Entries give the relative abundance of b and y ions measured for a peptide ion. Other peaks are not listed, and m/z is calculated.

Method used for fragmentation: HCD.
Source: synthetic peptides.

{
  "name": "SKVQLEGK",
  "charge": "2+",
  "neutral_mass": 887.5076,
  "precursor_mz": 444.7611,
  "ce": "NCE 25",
  "mz": [147.113, 204.134, 216.134, 315.203, 333.177, 401.245, 443.261, 446.261, 574.320, 673.388, 685.388, 742.409],
  "intensity": [0.04, 0.25, 0.35, 0.12, 0.06, 0.13, 0.03, 0.13, 0.26, 1.00, 0.11, 0.02],
  "assignment": ["y(1)", "y(2)", "b(2)", "b(3)", "y(3)", "y(7)²⁺", "b(4)", "y(4)", "y(5)", "y(6)", "b(6)", "b(7)"]
}

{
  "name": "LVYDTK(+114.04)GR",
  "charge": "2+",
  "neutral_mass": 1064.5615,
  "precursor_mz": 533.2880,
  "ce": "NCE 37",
  "mz": [175.119, 213.160, 232.140, 288.167, 427.212, 474.278, 575.326, 690.353, 853.416, 952.485],
  "intensity": [0.05, 0.14, 0.06, 0.01, 0.02, 0.06, 0.46, 0.39, 1.00, 0.11],
  "assignment": ["y(1)", "b(2)", "y(2)", "y(4)²⁺", "y(6)²⁺", "y(3)", "y(4)", "y(5)", "y(6)", "y(7)"]
}

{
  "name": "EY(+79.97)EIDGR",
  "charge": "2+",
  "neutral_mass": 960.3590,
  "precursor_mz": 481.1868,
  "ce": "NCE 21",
  "mz": [175.119, 232.140, 347.167, 373.080, 460.251, 502.122, 589.294, 730.233, 832.324],
  "intensity": [0.06, 0.63, 1.00, 0.07, 0.31, 0.06, 0.23, 0.07, 0.05],
  "assignment": ["y(1)", "y(2)", "y(3)", "b(2)", "y(4)", "b(3)", "y(5)", "b(5)", "y(6)"]
}

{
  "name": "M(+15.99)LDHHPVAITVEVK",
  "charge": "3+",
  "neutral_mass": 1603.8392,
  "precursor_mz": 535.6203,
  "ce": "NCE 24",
  "mz": [147.113, 246.181, 261.127, 325.639, 344.716, 374.166, 375.224, 376.154, 423.700, 459.219, 474.292, 478.295, 513.213, 515.761, 546.824, 566.284, 575.340, 615.354, 615.819, 650.271, 672.867, 680.340, 688.424, 729.409, 759.461, 846.393, 858.529, 917.430, 955.582, 1030.514],
  "intensity": [0.19, 0.64, 0.09, 0.08, 0.03, 0.03, 0.03, 0.06, 0.48, 0.38, 0.05, 1.00, 0.05, 0.22, 0.08, 0.17, 0.20, 0.19, 0.05, 0.53, 0.30, 0.73, 0.17, 0.09, 0.58, 0.02, 0.06, 0.03, 0.11, 0.03],
  "assignment": ["y(1)", "y(2)", "b(2)", "b(5)²⁺", "y(6)²⁺", "b(6)²⁺", "y(3)", "b(3)", "b(7)²⁺", "b(8)²⁺", "y(4)", "y(9)²⁺", "b(4)", "b(9)²⁺", "y(10)²⁺", "b(10)²⁺", "y(5)", "y(11)²⁺", "b(11)²⁺", "b(5)", "y(12)²⁺", "b(12)²⁺", "y(6)", "y(13)²⁺", "y(7)", "b(7)", "y(8)", "b(8)", "y(9)", "b(9)"]
}

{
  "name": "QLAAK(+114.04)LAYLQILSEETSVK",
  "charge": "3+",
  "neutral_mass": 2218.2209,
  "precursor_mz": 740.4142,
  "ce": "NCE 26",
  "mz": [147.113, 242.150, 313.187, 333.213, 390.193, 434.261, 446.735, 503.277, 563.304, 567.306, 607.848, 692.346, 740.898, 779.378, 810.483, 892.462, 918.509, 954.028, 973.547, 989.546, 1005.546, 1086.631, 1133.605, 1214.689, 1246.689],
  "intensity": [0.10, 0.29, 0.05, 0.05, 0.10, 0.09, 0.04, 0.15, 0.11, 0.06, 0.15, 0.18, 0.94, 0.88, 0.04, 1.00, 0.09, 0.06, 0.11, 0.21, 0.65, 0.07, 0.32, 0.05, 0.09],
  "assignment": ["y(1)", "b(2)", "b(3)", "y(3)", "y(7)²⁺", "y(4)", "y(8)²⁺", "y(9)²⁺", "y(5)", "y(10)²⁺", "b(10)²⁺", "y(6)", "y(13)²⁺", "y(7)", "b(7)", "y(8)", "y(15)²⁺", "y(16)²⁺", "b(8)", "y(17)²⁺", "y(9)", "b(9)", "y(10)", "b(10)", "y(11)"]
}

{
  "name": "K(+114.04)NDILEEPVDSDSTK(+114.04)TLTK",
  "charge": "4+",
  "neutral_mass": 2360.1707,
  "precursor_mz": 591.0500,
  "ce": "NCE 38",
  "mz": [147.113, 248.160, 357.188, 361.245, 462.292, 472.215, 547.788, 585.299, 605.302, 698.383, 703.362, 704.430, 805.478, 827.426, 892.510, 956.468, 1007.537, 1094.569, 1209.596, 1308.664, 1405.717],
  "intensity": [0.34, 0.45, 0.19, 0.17, 0.41, 0.63, 0.04, 1.00, 0.08, 0.39, 0.43, 0.20, 0.18, 0.21, 0.31, 0.10, 0.22, 0.27, 0.58, 0.14, 0.06],
  "assignment": ["y(1)", "y(2)", "b(2)", "y(3)", "y(4)", "b(3)", "y(9)²⁺", "b(4)", "y(10)²⁺", "b(5)", "y(12)²⁺", "y(5)", "y(6)", "b(6)", "y(7)", "b(7)", "y(8)", "y(9)", "y(10)", "y(11)", "y(12)"]
}

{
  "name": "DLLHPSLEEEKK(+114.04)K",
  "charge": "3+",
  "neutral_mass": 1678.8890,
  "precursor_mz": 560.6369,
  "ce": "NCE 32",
  "mz": [147.113, 229.118, 240.134, 259.176, 323.698, 342.202, 388.219, 389.251, 452.740, 479.261, 509.282, 517.346, 552.798, 601.325, 646.388, 663.346, 669.854, 726.396, 775.431, 776.430, 904.473, 905.473, 1017.557, 1034.515, 1104.589, 1201.642],
  "intensity": [0.09, 0.31, 0.02, 0.02, 0.03, 0.02, 0.05, 0.08, 0.04, 0.20, 0.04, 0.11, 0.09, 1.00, 0.08, 0.06, 0.26, 0.09, 0.12, 0.11, 0.11, 0.12, 0.04, 0.03, 0.10, 0.18],
  "assignment": ["y(1)", "b(2)", "b(4)²⁺", "y(3)²⁺", "y(4)²⁺", "b(3)", "y(5)²⁺", "y(2)", "y(6)²⁺", "b(4)", "y(7)²⁺", "y(3)", "y(8)²⁺", "y(9)²⁺", "y(4)", "b(6)", "y(10)²⁺", "y(11)²⁺", "y(5)", "b(7)", "y(6)", "b(8)", "y(7)", "b(9)", "y(8)", "y(9)"]
}

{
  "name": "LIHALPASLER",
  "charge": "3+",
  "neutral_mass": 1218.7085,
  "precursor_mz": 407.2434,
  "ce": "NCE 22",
  "mz": [175.119, 209.126, 227.175, 252.642, 274.681, 304.162, 323.208, 336.687, 358.726, 364.234, 393.229, 402.242, 417.246, 435.271, 497.277, 504.278, 548.355, 553.819, 575.315, 645.408, 672.367, 716.445, 785.452, 803.477],
  "intensity": [0.08, 0.05, 0.02, 0.11, 0.04, 0.29, 0.41, 0.47, 0.08, 0.07, 0.02, 0.05, 0.31, 0.33, 0.06, 1.00, 0.57, 0.01, 0.33, 0.01, 0.15, 0.11, 0.04, 0.04],
  "assignment": ["y(1)", "y(3)²⁺", "b(2)", "y(4)²⁺", "b(5)²⁺", "y(2)", "b(6)²⁺", "y(6)²⁺", "b(7)²⁺", "b(3)", "y(7)²⁺", "b(8)²⁺", "y(3)", "b(4)", "y(9)²⁺", "y(4)", "b(5)", "y(10)²⁺", "y(5)", "b(6)", "y(6)", "b(7)", "y(7)", "b(8)"]
}

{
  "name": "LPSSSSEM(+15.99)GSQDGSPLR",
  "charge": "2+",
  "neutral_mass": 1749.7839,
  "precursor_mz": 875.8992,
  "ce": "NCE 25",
  "mz": [175.119, 211.144, 298.176, 385.208, 385.256, 529.309, 559.272, 644.336, 683.799, 688.315, 727.315, 770.831, 772.395, 819.357, 859.427, 916.448, 1063.484, 1107.462, 1192.526, 1222.489, 1279.558, 1366.590, 1453.622, 1540.654],
  "intensity": [0.09, 0.11, 0.09, 0.03, 0.21, 0.31, 0.03, 0.11, 0.02, 0.09, 0.03, 0.15, 0.03, 1.00, 0.09, 0.20, 0.16, 0.07, 0.09, 0.21, 0.16, 0.21, 0.07, 0.15],
  "assignment": ["y(1)", "b(2)", "b(3)", "b(4)", "y(3)", "y(5)", "b(6)", "y(6)", "y(13)²⁺", "b(7)", "y(14)²⁺", "y(15)²⁺", "y(7)", "y(16)²⁺", "y(8)", "y(9)", "y(10)", "b(11)", "y(11)", "b(12)", "y(12)", "y(13)", "y(14)", "y(15)"]
}